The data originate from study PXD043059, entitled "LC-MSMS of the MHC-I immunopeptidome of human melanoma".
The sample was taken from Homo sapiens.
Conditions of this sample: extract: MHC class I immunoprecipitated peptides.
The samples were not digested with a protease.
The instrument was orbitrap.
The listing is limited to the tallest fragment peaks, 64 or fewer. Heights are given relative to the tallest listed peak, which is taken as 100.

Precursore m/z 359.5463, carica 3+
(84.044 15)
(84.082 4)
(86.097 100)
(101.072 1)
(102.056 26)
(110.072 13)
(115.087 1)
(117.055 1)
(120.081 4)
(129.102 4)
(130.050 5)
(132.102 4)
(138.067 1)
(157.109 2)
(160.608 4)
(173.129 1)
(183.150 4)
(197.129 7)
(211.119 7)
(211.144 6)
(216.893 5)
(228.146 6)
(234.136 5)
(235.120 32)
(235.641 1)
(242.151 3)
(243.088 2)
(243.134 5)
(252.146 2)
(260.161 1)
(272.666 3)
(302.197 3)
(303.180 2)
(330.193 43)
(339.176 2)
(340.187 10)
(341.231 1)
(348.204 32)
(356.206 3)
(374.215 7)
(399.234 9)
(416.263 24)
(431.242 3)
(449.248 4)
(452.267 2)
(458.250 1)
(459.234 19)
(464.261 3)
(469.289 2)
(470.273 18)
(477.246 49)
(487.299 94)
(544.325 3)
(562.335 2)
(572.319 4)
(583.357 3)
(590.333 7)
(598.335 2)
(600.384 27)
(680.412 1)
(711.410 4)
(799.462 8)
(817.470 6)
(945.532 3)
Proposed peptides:
1. HPIEIARQL: 99%
Modifications: none
Calculated monoisotopic mass: 1075.6138 Da
Mass error: +3.0 ppm
Matched intensity: 87%
Cleavages seen: 7 of 8
Residues whose order the peaks leave open: H1-P2
Fragment matches:
86.10 → imm L/I
487.30 → y(4)
477.25 → b(4)
330.19 → b(3)-H2O
348.20 → b(3)
235.12 → b(2)
600.38 → y(5)
102.06 → imm E
416.26 → y(3)
459.23 → b(4)-H2O
470.27 → y(4)-NH3
84.04 → imm E-H2O
110.07 → imm H
340.19 → internal-PIE
399.23 → y(3)-NH3
799.46 → b(7)-H2O
590.33 → b(5)
817.47 → b(7)
211.14 → internal-PI
228.15 → internal-AR
243.13 → y(2)-NH3
183.15 → internal-PI-CO
572.32 → b(5)-H2O
132.10 → y(1)
711.41 → y(6)-H2O
242.15 → y(2)-H2O
356.21 → internal-ARQ
945.53 → b(8)
464.26 → b(8)-H2O++
583.36 → y(5)-NH3
562.34 → a(5)
469.29 → y(4)-H2O
260.16 → y(2)
680.41 → internal-PIEIAR
341.23 → internal-IAR
101.07 → imm Q
235.64 → y(4)-NH3++